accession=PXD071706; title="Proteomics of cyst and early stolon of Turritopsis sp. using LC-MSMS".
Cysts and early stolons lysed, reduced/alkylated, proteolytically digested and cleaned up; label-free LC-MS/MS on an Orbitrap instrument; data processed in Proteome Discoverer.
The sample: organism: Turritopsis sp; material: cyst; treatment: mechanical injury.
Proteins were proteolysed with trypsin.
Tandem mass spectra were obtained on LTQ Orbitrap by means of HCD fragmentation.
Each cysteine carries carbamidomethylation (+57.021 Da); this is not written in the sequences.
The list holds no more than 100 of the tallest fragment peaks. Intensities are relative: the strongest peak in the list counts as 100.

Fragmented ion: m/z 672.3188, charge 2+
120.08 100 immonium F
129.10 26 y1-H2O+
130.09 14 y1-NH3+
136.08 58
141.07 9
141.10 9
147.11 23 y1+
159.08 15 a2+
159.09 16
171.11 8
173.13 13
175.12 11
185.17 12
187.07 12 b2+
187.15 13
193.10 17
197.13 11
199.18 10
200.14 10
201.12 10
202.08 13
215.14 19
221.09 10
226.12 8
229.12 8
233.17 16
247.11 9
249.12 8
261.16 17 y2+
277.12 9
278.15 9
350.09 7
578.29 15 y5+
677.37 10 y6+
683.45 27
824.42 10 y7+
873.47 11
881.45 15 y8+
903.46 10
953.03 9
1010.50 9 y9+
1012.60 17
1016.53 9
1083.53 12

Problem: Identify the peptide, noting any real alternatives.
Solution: GEFEGFVSMVNK, probability 99%

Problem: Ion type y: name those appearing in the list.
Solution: y1, y2, y5, y6, y7, y8 and y9.